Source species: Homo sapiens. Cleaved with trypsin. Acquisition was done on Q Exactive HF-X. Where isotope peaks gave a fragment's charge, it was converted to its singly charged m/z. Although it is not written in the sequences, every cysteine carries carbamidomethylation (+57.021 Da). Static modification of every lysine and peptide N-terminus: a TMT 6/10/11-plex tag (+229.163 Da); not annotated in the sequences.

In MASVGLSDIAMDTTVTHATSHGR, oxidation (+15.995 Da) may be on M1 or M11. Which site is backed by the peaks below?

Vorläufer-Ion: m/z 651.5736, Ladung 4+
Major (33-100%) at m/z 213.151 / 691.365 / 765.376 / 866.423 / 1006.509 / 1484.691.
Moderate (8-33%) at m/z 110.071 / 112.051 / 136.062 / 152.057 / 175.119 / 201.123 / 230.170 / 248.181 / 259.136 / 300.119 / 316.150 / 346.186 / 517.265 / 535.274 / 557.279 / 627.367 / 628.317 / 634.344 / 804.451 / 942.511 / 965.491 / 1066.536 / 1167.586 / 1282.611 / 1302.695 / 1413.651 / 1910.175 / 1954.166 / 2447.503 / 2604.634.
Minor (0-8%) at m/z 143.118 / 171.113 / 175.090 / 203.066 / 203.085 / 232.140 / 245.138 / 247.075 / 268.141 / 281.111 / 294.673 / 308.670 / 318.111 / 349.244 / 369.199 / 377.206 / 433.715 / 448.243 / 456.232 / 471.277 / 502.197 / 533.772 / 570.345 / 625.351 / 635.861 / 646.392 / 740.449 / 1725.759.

The modification is assigned to M1: M(+15.99)ASVGLSDIAMDTTVTHATSHGR. b5 at 691.365, b8 at 1006.509 and y14 at 1484.691 can be explained by M1 but not by M11.

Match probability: 0.99
What each peak is:
110.071	H immonium
143.118	int. GL-CO
171.113	int. GL
175.090	int. AM-CO
175.119	y1
201.123	int. LS
203.066	int. SD
203.085	int. AM
230.170	tag ion
232.140	y2
247.075	int. MD
316.150	int. LSD
318.111	int. AMD
369.199	y3
377.206	b1
433.715	y8 2+
448.243	b2
456.232	y4
471.277	b3-CH4SO
517.265	b3-H2O
533.772	y10 2+
535.274	b3
557.279	y5
570.345	b4-CH4SO
627.367	b5-CH4SO
628.317	y6
634.344	b4
691.365	b5
740.449	b6-CH4SO
765.376	y7
804.451	b6
866.423	y8
942.511	b8-CH4SO
965.491	y9
1006.509	b8
1066.536	y10
1167.586	y11
1282.611	y12
1413.651	y13
1484.691	y14